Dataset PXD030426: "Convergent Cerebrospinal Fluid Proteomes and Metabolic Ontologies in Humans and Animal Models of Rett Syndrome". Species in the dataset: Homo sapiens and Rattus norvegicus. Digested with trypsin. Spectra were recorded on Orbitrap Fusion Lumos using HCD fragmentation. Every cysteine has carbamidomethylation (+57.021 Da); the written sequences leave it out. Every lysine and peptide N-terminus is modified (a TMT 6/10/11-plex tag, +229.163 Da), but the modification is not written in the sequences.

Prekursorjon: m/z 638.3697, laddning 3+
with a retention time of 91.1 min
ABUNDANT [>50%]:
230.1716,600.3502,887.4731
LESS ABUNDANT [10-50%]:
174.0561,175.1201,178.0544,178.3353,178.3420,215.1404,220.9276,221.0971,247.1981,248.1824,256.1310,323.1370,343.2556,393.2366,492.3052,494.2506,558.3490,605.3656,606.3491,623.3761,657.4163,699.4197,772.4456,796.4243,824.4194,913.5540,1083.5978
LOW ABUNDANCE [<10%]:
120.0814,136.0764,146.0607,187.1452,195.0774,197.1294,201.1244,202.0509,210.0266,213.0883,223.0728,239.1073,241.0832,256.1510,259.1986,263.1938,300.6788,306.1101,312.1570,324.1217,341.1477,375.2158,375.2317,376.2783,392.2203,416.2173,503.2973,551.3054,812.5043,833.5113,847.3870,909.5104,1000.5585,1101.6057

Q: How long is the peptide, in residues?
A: Number of residues: 16.

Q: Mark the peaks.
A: 175.12: y1 | 503.30: y5 | 600.35: y6 | 300.68: y6^2+ | 699.42: y7 | 812.50: y8 | 913.55: y9 | 343.26: b1 | 558.35: b3 | 657.42: b4 | 772.45: b5 | 887.47: b6 | 1000.56: b7 | 1101.61: b8 | 1083.60: b8-H2O | 256.13: internal PGT | 230.17: cleaved tag

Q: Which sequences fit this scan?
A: LTNVDDITLVPGTLGR [near certain]

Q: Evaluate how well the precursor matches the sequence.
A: Taking 638.3684 as the calculated m/z, the error equals +2.1 ppm.

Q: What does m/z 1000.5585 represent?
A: Peak m/z 1000.5585 -> b7: the first 7 residues (LTNVDDI), charge 1+.

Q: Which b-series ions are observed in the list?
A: b1, b3, b4, b5, b6, b7 and b8.